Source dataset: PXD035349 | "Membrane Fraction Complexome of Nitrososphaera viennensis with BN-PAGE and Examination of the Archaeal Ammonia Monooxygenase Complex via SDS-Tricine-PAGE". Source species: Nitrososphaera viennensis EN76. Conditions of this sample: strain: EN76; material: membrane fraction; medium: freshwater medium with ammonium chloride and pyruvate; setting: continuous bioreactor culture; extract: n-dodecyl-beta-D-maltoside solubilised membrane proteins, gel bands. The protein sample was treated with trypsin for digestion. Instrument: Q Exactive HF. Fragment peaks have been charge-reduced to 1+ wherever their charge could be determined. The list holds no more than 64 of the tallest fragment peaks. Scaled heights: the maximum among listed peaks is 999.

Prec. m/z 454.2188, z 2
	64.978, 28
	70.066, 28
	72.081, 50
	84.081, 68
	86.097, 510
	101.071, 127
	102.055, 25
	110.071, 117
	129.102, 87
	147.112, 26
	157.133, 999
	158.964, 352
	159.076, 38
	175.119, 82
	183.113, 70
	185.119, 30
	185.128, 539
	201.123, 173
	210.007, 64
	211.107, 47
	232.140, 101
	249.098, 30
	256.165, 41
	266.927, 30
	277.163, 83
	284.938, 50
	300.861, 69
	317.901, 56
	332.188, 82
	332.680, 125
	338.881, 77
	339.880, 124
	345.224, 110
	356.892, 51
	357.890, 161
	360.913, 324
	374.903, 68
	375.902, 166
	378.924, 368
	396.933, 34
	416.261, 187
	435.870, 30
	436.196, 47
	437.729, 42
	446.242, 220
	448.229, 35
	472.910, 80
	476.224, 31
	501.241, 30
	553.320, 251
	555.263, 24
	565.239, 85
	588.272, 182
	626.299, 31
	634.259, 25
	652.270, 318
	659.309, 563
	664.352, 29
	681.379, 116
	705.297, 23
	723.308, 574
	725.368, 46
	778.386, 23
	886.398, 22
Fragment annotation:
mz,ion
86.097,imm L/I
102.055,imm E
157.133,a(2)+
175.119,y(1)+
185.128,b(2)+
256.165,b(3)+
436.196,y(3)+
501.241,y(4)-CH4SO+
565.239,y(4)+
588.272,y(5)-CH4SO+
634.259,y(5)-H2O+
652.270,y(5)+
659.309,y(6)-CH4SO+
705.297,y(6)-H2O+
723.308,y(6)+
Putative peptide: ALASEM(ox)NR
Conf.: secure
Competing matches: nothing close
Modified residues: oxidation on M6
Elemental formula: C35H62N12O14S
Mass error: +0.1 ppm
Bonds covered: 5 of 7
Protein's organism: Nitrososphaera viennensis
Observed mass: 906.423 Da
Residues whose order the peaks leave open: A1-L2, M6-N7